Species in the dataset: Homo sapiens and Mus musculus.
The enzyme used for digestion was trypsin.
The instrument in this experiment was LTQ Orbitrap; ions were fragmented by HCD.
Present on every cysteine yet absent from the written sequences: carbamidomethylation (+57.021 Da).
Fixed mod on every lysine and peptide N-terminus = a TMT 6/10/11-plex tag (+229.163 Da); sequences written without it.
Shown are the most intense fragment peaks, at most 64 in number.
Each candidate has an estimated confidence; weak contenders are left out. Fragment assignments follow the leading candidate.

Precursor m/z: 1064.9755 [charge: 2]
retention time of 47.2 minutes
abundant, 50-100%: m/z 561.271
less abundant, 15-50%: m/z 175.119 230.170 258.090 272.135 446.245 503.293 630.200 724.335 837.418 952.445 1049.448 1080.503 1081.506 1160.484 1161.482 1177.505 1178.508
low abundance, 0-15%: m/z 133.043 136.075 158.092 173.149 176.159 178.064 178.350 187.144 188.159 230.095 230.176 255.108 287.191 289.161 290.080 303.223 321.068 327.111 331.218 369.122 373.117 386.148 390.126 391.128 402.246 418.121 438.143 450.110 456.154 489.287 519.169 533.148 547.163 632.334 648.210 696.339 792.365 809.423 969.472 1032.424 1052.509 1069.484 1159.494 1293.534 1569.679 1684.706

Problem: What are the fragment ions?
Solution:
y1 175.119
y2 289.161
y3 402.246
y4 503.293
y5 632.334
y6 792.365
y8 1049.448
y9 1177.505
b1 331.218
b2 446.245
b3 561.271
b4 724.335
b5 837.418
b6 952.445
b7 1080.503
y1-17 158.092
y2-17 272.135
y8-17 1032.424
y9-18 1159.494
y9-17 1160.484
a1 303.223
a4 696.339
a5 809.423
a7 1052.509
int. PC-28 230.095
int. PC 258.090
int. CE 290.080
int. CC 321.068
int. CET-18 373.117
int. QPC 386.148
int. CET 391.128
int. PCC 418.121
int. CCE 450.110
int. PCCE 547.163
int. PCCET 648.210
imm(C(cam)) 133.043
imm(Y) 136.075
tag ion 230.170
b7 M+1 1081.506
y9-17 M+1 1161.482
y9 M+1 1178.508

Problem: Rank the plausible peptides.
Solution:
1. TDDYLDQPCCETINR (confidence 0.99)

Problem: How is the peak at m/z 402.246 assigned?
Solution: m/z 402.246, ion y3, the last 3 residues (INR), charge 1+.

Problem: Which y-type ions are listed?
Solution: y1, y2, y3, y4, y5, y6, y8 and y9.

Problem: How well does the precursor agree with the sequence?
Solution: We calculate m/z 1064.9775, so the error is -1.9 ppm.